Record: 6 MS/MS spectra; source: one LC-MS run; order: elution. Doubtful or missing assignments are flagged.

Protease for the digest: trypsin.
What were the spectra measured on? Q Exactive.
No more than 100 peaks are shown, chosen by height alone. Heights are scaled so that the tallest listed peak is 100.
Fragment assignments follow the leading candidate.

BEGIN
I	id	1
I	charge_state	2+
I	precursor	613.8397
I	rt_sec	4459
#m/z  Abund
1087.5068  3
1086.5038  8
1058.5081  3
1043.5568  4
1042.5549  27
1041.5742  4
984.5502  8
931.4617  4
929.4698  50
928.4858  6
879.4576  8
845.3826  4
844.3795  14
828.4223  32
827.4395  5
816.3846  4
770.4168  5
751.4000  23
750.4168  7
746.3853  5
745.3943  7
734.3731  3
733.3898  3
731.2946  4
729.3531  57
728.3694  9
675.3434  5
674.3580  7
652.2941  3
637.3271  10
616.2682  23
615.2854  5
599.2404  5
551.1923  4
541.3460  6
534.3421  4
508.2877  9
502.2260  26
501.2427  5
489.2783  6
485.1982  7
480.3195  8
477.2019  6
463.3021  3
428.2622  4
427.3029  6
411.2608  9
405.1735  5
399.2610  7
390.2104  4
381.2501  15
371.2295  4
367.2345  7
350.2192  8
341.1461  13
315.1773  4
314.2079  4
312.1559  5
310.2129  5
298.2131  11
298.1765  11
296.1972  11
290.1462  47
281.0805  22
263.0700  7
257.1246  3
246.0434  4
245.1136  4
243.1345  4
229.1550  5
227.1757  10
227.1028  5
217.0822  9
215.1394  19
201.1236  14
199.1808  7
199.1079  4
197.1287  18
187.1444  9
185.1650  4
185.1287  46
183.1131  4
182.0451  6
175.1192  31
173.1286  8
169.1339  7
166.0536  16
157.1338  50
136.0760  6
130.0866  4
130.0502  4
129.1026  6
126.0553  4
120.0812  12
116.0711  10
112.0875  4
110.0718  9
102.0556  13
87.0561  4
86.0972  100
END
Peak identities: 175.1192 = y1 +R, 290.1462 = y2 +D, 405.1735 = y3 +N[Deamidated], 502.2260 = y4 +P, 616.2682 = y5 +N, 729.3531 = y6 +L, 828.4223 = y7 +V, 929.4698 = y8 +T, 1042.5549 = y9 +L, 185.1287 = b2 +AI, 298.2131 = b3 +L, 399.2610 = b4 +T, 485.1982 = y4-NH3, 599.2404 = y5-NH3, 381.2501 = b4-H2O, 480.3195 = b5-H2O, 157.1338 = a2, 173.1286 = internal TV-CO, 183.1131 = internal TV-H2O, 187.1444 = internal LT-CO, 197.1287 = internal LT-H2O, 199.1808 = internal IL-CO, 201.1236 = internal TV, 215.1394 = internal LT, 227.1757 = internal IL, 296.1972 = internal LTV-H2O, 314.2079 = internal LTV, 86.0972 = Imm-L/I, 87.0561 = Imm-N, 112.0875 = Imm-R-NH3, 1043.5568 = y9 13C
Proposed sequence: AILTVLNPN[Deamidated]DR (0.99)
Intensity explained: 59%
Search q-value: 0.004
Stretches of unproven order: A1-I2

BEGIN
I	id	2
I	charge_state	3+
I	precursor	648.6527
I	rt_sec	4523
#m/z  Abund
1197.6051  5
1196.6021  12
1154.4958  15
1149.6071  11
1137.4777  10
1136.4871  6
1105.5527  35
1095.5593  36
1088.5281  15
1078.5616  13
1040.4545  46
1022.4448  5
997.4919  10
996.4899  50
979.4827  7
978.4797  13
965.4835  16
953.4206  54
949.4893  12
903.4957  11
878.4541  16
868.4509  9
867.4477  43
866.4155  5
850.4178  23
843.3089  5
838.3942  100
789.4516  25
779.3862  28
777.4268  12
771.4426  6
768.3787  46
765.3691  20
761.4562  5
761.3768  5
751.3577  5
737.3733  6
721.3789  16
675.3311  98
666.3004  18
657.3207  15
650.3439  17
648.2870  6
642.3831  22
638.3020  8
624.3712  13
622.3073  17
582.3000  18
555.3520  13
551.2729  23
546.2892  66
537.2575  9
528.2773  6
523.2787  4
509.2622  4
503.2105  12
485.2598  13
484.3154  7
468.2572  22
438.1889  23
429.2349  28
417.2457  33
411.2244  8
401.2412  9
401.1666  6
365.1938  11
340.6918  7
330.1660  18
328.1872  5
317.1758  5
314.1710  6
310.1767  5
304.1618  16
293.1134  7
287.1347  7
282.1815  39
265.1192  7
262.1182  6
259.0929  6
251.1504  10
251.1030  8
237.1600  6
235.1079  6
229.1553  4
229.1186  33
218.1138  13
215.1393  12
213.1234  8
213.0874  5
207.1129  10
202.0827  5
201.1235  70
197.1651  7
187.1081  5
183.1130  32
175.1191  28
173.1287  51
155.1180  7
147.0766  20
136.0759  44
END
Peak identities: 175.1191 = y1 +R, 304.1618 = y2 +E, 417.2457 = y3 +I, 546.2892 = y4 +E, 675.3311 = y5 +E, 838.3942 = y6 +Y, 953.4206 = y7 +D, 1040.4545 = y8 +S, 1154.4958 = y9 +N, 484.3154 = b4, 555.3520 = b5 +A, 642.3831 = b6 +S, 789.4516 = b7 +F, 903.4957 = b8 +N, 1105.5527 = b10 +SD, 287.1347 = y2-NH3, 528.2773 = y4-H2O, 657.3207 = y5-H2O, 1022.4448 = y8-H2O, 1136.4871 = y9-H2O, 1137.4777 = y9-NH3, 624.3712 = b6-H2O, 771.4426 = b7-H2O, 1088.5281 = b10-NH3, 761.4562 = a7, 314.1710 = internal LEA, 136.0759 = Imm-Y
Proposed sequence: KILEASFNSDYEEIER at M+1 (0.99)
Intensity explained: 39%
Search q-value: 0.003
Stretches of unproven order: K1-E4

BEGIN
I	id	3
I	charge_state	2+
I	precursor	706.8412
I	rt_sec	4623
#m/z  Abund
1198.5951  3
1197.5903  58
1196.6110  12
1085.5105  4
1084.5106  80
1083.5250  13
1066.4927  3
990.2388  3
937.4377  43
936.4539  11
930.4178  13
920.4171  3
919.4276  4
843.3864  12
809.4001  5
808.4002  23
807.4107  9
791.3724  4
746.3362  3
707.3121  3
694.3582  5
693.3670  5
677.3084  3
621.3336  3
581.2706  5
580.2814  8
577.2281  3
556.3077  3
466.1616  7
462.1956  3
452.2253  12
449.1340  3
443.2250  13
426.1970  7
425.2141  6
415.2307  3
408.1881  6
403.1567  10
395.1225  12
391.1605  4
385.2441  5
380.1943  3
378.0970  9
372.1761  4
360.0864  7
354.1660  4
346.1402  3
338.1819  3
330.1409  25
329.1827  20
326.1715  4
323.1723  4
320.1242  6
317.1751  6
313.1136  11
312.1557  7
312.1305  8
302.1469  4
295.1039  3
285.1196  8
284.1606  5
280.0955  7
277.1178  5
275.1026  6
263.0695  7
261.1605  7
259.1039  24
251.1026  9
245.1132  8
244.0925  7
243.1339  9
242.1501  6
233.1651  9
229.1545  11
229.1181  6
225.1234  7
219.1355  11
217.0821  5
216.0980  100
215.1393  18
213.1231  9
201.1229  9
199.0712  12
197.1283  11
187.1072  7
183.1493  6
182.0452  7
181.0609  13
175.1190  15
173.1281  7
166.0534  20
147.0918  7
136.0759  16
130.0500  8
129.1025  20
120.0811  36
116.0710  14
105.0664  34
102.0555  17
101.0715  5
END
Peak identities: 175.1190 = y1 +R, 338.1819 = y2 +Y, 452.2253 = y3 +N, 580.2814 = y4 +Q, 693.3670 = y5 +L, 808.4002 = y6 +N[Deamidated], 937.4377 = y7 +E, 1084.5106 = y8 +F, 1197.5903 = y9 +L, 216.0980 = b2 +SQ, 329.1827 = b3 +L, 791.3724 = y6-NH3, 919.4276 = y7-H2O, 920.4171 = y7-NH3, 1066.4927 = y8-H2O, 199.0712 = b2-NH3, 312.1557 = b3-NH3, 201.1229 = internal N[Deamidated]L-CO, 229.1181 = internal N[Deamidated]L, 233.1651 = internal LF-CO, 242.1501 = internal QL, 261.1605 = internal LF, 277.1178 = internal FE, 101.0715 = Imm-Q, 102.0555 = Imm-E, 120.0811 = Imm-F, 136.0759 = Imm-Y, 809.4001 = y6 13C, 1085.5105 = y8 13C, 1198.5951 = y9 13C
Proposed sequence: SQLFEN[Deamidated]LQNYR (0.70); else SQLFENLQ[Deamidated]NYR (0.30)
Localization is not certain.

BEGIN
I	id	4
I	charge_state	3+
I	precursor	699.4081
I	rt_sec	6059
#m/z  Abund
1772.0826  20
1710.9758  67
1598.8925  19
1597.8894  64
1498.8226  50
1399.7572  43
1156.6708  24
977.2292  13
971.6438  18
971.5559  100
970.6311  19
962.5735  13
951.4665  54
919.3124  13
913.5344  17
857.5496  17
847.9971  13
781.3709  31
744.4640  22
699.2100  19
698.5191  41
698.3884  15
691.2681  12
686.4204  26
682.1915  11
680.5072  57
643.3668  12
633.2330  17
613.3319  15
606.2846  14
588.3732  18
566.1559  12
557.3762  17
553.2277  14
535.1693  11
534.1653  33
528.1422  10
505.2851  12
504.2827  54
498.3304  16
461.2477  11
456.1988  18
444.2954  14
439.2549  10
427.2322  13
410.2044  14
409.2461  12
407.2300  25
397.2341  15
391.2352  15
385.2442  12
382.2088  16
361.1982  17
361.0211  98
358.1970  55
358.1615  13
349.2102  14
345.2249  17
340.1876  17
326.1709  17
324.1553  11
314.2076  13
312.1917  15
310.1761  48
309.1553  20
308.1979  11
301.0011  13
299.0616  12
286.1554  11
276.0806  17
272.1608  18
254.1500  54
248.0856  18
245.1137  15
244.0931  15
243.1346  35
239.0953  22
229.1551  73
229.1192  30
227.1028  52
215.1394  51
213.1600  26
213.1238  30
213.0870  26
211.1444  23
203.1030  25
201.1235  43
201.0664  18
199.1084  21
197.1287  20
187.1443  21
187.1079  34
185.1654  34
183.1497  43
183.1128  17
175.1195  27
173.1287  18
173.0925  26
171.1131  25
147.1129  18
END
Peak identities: 175.1195 = y1 +R, 345.2249 = y3 +GL, 444.2954 = y4 +V, 557.3762 = y5 +L, 686.4204 = y6 +E, 971.5559 = y9 +GEV, 1156.6708 = y11 +GK, 643.3668 = y12 2+ +E, 1399.7572 = y13 +N, 1498.8226 = y14 +V, 1597.8894 = y15 +V, 1710.9758 = y16 +L, 173.0925 = b2 +AT, 272.1608 = b3 +V, 385.2442 = b4 +I, 498.3304 = b5 +L, 254.1500 = b3-H2O, 314.2076 = internal TVI, 358.1615 = internal EVE, 1598.8925 = y15 13C
Proposed sequence: ATVILVVNEGKGEVELVGLR at M+1 (0.99)
Intensity explained: 25%
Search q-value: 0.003
Stretches of unproven order: A1-T2, G10-K11, G12-V14, G18-L19

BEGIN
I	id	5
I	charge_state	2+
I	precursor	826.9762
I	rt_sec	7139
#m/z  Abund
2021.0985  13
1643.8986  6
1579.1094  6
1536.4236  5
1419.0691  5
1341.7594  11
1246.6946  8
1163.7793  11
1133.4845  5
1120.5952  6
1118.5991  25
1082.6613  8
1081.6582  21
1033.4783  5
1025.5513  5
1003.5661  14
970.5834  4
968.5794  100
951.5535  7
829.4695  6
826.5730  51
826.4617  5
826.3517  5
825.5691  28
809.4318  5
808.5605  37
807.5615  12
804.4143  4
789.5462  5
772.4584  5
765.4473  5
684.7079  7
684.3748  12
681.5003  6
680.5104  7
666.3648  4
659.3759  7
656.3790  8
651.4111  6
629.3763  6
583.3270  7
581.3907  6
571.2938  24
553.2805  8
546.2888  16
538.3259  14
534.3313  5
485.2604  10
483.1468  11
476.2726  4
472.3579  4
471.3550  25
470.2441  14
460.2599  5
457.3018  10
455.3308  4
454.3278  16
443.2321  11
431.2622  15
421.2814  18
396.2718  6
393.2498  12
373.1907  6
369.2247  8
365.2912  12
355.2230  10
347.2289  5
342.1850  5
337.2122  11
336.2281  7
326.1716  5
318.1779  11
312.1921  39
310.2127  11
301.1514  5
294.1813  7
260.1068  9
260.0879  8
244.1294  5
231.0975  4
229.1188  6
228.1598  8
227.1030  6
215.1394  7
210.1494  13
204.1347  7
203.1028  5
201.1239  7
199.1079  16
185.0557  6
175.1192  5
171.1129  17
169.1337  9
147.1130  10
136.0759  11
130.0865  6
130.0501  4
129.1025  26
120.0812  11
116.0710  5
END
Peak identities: 147.1130 = y1 +K, 204.1347 = y2 +G, 318.1779 = y3 +N, 431.2622 = y4 +L, 546.2888 = y5 +D, 659.3759 = y6 +I, 772.4584 = y7 +L, 968.5794 = y9 +PV, 1081.6582 = y10 +L, 199.1079 = b2 +TP, 312.1921 = b3 +L, 443.2321 = b4 +M, 571.2938 = b5 +Q, 684.3748 = b6 +L, 129.1025 = y1-H2O, 130.0865 = y1-NH3, 301.1514 = y3-NH3, 951.5535 = y9-NH3, 294.1813 = b3-H2O, 553.2805 = b5-H2O, 666.3648 = b6-H2O, 171.1129 = a2, 656.3790 = a6, 310.2127 = internal LPV, 342.1850 = internal PLM, 373.1907 = internal LMQ, 470.2441 = internal PLMQ, 538.3259 = internal PVLID, 583.3270 = internal PLMQL, 651.4111 = internal PVLIDL, 1082.6613 = y10 13C
Proposed sequence: TPLMQLPVLIDLNGK at M+1 (0.99)
Intensity explained: 41%
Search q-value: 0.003
Stretches of unproven order: T1-P2, P7-V8

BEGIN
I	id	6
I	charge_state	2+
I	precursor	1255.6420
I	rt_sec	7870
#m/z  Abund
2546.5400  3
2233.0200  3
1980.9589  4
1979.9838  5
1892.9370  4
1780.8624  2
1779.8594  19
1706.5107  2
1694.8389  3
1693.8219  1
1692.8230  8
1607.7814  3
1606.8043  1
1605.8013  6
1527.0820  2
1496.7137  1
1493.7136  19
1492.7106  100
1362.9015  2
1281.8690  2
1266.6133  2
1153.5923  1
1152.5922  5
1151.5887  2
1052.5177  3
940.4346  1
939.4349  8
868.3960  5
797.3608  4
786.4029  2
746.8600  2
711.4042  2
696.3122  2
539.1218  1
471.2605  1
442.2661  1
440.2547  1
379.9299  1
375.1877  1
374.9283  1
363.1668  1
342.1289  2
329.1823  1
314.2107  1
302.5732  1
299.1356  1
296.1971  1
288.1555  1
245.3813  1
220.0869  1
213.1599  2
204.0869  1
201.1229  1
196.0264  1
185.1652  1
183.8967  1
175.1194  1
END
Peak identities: 175.1194 = y1 +R, 696.3122 = y5, 797.3608 = y6 +T, 868.3960 = y7 +A, 939.4349 = y8 +A, 1052.5177 = y9 +I, 1151.5887 = y10 +V, 1266.6133 = y11 +D, 1492.7106 = y13 +PE, 746.8600 = y13 2+, 1605.8013 = y14 +I, 1692.8230 = y15 +S, 1779.8594 = y16 +S, 1892.9370 = y17 +L, 1979.9838 = y18 +S, 213.1599 = b2 +LV, 442.2661 = b5 +GAT, 711.4042 = b8-H2O, 185.1652 = a2, 201.1229 = internal SL, 288.1555 = internal SSL, 329.1823 = internal VGAT, 342.1289 = internal PED, 363.1668 = internal TFN, 375.1877 = internal SSLS, 940.4346 = y8 13C, 1152.5922 = y10 13C, 1153.5923 = y10 13C2, 1493.7136 = y13 13C, 1606.8043 = y14 13C, 1693.8219 = y15 13C, 1694.8389 = y15 13C2, 1780.8624 = y16 13C
Proposed sequence: LVGATSSLSSIPEDVIAATFNMER at M+2 (0.99)
Intensity explained: 85%
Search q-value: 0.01
Stretches of unproven order: L1-V2, G3-T5, P12-E13, F20-E23